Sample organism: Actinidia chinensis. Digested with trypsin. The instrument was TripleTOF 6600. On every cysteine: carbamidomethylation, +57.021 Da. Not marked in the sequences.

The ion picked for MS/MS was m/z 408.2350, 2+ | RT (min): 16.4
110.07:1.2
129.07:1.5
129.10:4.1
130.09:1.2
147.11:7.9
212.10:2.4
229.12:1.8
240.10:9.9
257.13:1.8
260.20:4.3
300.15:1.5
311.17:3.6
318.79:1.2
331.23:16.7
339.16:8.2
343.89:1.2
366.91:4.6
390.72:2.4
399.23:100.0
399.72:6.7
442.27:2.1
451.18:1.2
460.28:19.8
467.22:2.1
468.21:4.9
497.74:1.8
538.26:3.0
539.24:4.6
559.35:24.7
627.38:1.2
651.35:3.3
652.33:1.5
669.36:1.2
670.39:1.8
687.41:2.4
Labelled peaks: 147.11 y1 +K, 260.20 y2 +L, 331.23 y3 +A, 460.28 y4 +E, 559.35 y5 +V, 687.41 y6 +Q, 257.13 b2 +QQ, 669.36 b6, 129.10 y1-H2O, 130.09 y1-NH3, 442.27 y4-H2O, 240.10 b2-NH3, 339.16 b3-NH3, 467.22 b4-H2O, 468.21 b4-NH3, 538.26 b5-H2O, 539.24 b5-NH3, 651.35 b6-H2O, 652.33 b6-NH3, 399.23 precursor-H2O²⁺, 399.72 precursor-NH3²⁺, 229.12 VE internal
Match: QQVEALK (99%)
Modifications: none
Chemical formula: C35H62N10O12
Monoisotopic mass: 814.4549 Da
Mass error: +0.7 ppm
Bonds covered: 6 of 6
Protein's organism: Actinidia chinensis